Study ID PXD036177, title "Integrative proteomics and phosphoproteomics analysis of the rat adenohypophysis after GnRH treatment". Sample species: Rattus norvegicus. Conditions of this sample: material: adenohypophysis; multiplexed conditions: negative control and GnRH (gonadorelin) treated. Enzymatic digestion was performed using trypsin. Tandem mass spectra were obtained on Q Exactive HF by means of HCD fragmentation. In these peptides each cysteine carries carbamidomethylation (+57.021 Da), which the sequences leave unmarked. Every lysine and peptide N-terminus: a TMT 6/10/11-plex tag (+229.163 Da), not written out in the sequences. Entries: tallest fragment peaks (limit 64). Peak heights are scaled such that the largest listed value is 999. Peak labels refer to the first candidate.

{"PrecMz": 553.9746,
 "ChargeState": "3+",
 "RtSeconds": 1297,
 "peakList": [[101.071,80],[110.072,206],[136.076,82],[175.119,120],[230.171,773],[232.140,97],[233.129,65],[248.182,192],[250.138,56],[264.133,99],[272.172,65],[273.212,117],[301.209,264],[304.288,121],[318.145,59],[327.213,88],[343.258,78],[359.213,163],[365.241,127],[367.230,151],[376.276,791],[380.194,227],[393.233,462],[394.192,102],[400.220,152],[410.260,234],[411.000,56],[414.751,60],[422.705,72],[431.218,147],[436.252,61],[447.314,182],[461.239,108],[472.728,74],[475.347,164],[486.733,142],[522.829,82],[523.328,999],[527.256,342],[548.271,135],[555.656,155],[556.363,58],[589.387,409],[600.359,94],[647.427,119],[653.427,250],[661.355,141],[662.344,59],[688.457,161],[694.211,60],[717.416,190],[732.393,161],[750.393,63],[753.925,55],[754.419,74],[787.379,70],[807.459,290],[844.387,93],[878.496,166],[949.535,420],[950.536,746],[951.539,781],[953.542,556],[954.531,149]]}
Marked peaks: 101.071 -> imm(Q); 110.072 -> imm(H); 136.076 -> imm(Y); 230.171 -> whole tag; 264.133 -> b2++; 318.145 -> int(PYG); 367.230 -> b1; 376.276 -> y1; 394.192 -> b4++; 422.705 -> b5++; 475.347 -> y2; 486.733 -> b6++; 527.256 -> b2; 589.387 -> y3; 688.457 -> y4; 787.379 -> b4; 844.387 -> b5
Candidates:
* HCPYGQVNVK: high, 99%
Modified residues: only the fixed ones
Calculated mass: 1658.8968 Da
Mass error: +3.1 ppm
Share of listed intensity explained: 29%
Cleavages seen: 8 of 9
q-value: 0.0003
Organism: Rattus norvegicus
Order not shown by the fragments: P3-Y4